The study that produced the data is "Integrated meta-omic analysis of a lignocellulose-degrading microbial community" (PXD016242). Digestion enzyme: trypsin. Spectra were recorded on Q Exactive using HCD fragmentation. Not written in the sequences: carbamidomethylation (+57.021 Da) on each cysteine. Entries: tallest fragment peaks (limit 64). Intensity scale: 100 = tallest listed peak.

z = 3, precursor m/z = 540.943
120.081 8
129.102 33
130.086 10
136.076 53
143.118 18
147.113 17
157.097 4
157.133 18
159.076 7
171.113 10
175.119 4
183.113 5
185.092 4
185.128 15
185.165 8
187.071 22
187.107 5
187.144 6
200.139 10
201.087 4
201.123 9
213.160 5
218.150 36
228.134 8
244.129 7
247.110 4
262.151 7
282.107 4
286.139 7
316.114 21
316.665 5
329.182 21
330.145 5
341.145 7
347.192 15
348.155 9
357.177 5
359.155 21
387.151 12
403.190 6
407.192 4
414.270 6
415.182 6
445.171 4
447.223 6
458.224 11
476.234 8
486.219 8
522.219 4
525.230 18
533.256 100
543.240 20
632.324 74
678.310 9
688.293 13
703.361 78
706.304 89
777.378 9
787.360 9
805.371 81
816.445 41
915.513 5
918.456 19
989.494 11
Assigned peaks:
y1: 147.113
y2: 218.150
y3: 347.192
y4: 476.234
y5: 533.256
y6: 632.324
y6^2+: 316.665
y7: 703.361
y8: 816.445
y9: 915.513
b2: 244.129
b3: 359.155
b5: 543.240
b6: 706.304
b7: 805.371
b7^2+: 403.190
b8: 918.456
b9: 989.494
y1-H2O: 129.102
y1-NH3: 130.086
y2-H2O: 200.139
y2-NH3: 201.123
y3-H2O: 329.182
y4-H2O: 458.224
b3-H2O: 341.145
b5-H2O: 525.230
b6-H2O: 688.293
b7-H2O: 787.360
a6: 678.310
a7: 777.378
int. AV-CO: 143.118
int. VG: 157.097
int. LA-CO: 157.133
int. GE-CO: 159.076
int. AV: 171.113
int. PS: 185.092
int. LA: 185.128
int. VL-CO: 185.165
int. GE: 187.071
int. EA: 201.087
int. VL: 213.160
int. AVG: 228.134
int. VGE: 286.139
int. GEE: 316.114
int. PSY-H2O: 330.145
int. PSY: 348.155
int. AVGE: 357.177
int. GEEA: 387.151
int. VGEE: 415.182
int. PSYV: 447.223
immonium Y: 136.076
First choice: KDDPSYVLAVGEEAK (99%)
Modified residues: none; Monoisotopic mass: 1619.8043 Da; Explained intensity: 94%; Bond coverage: 12 of 14; From protein: Cell shape-determining protein MreB (mreB, A0A842YPQ8); Residues: 54-68